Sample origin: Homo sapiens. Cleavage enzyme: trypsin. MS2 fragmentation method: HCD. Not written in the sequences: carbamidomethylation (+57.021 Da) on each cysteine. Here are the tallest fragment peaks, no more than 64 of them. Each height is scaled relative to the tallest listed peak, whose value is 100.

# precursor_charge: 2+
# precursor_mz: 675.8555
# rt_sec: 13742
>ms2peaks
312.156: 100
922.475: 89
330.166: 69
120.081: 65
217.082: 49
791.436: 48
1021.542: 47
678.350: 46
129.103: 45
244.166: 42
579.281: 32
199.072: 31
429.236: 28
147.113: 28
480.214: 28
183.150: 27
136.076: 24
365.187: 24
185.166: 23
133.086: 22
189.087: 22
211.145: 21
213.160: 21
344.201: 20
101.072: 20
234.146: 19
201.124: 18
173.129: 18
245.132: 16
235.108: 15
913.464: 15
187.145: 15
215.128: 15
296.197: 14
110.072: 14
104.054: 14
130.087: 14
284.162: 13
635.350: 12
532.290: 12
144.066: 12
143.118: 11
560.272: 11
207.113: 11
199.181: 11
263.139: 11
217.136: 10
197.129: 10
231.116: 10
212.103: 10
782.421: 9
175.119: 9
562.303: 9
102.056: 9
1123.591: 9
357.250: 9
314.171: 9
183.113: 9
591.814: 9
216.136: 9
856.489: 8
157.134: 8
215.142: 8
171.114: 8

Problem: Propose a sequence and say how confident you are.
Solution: DTLVMLVVDMSK
Posterior probability: 0.99

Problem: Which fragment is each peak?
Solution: b3-H2O 312.156; y8 922.475; b3 330.166; b2 217.082; y7 791.436; y9 1021.542; y6 678.350; y1-H2O 129.103; y5 579.281; b2-H2O 199.072; b4 429.236; y1 147.113; y4 480.214; y3 365.187; internal-LV-CO 185.166; a2 189.087; internal-LV 213.160; internal-LVM 344.201; y2 234.146; internal-ML 245.132; Imm-M 104.054; y1-NH3 130.087; b5 560.272; internal-ML-CO 217.136; internal-VM 231.116; internal-VVD 314.171; y2-H2O 216.136

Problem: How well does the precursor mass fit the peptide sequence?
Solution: Since the calculated m/z is 675.8540, the error works out to +2.2 ppm.

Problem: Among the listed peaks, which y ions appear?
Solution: y1, y2, y3, y4, y5, y6, y7, y8 and y9.